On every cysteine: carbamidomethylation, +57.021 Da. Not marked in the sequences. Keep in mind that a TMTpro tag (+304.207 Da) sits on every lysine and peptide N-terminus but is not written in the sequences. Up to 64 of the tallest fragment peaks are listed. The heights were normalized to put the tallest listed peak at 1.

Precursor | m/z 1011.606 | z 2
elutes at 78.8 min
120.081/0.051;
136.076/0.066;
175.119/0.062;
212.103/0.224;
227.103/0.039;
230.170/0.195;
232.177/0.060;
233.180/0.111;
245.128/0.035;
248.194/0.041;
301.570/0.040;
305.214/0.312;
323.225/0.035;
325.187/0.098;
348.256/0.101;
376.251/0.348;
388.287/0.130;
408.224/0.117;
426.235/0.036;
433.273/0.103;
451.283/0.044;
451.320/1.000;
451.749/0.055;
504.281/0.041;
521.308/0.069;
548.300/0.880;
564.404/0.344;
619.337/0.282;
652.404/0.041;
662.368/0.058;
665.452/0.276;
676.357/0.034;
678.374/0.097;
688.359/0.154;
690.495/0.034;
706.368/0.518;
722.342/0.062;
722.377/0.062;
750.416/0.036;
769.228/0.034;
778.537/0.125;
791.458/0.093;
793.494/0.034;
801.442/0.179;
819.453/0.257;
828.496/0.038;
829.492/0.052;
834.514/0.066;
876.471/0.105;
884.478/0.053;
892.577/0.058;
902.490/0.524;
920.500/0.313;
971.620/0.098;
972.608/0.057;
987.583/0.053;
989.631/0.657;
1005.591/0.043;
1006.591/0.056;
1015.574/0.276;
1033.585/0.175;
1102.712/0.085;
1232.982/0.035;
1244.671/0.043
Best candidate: AGDASLTLPNLTLK [very strong]
Modifications: only the fixed ones; Monoisotopic mass: 2021.2018 Da; Intensity explained: 79%; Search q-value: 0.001; From protein: Tapasin-related protein (Tapbpl, A6ILT2); Species: Rattus norvegicus; Precursor neutral mass: 2021.197 Da; Stretches of unproven order: none
Peak identities: 212.103 is internal-PN; 305.214 is intact tag; 325.187 is internal-LPN; 348.256 is a1; 376.251 is b1; 426.235 is internal-TLPN; 433.273 is b2; 451.320 is y1; 548.300 is b3; 564.404 is y2; 619.337 is b4; 665.452 is y3; 678.374 is a5; 688.359 is b5-H2O; 706.368 is b5; 778.537 is y4; 791.458 is a6; 801.442 is b6-H2O; 819.453 is b6; 892.577 is y5; 902.490 is b7-H2O; 920.500 is b7; 971.620 is y6-H2O; 972.608 is y6-NH3; 989.631 is y6; 1005.591 is a8; 1015.574 is b8-H2O; 1033.585 is b8; 1102.712 is y7; 1244.671 is b10

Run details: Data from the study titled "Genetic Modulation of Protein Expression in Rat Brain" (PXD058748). Organism: Rattus norvegicus. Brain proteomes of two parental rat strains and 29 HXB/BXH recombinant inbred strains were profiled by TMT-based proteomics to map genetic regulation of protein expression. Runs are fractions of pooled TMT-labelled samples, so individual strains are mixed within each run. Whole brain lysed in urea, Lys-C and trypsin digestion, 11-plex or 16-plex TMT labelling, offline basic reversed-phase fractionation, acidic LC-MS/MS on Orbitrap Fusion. Sample conditions: material: whole brain. Proteins were proteolysed with trypsin. The measurements used Orbitrap Fusion as the mass spectrometer and HCD for fragmentation.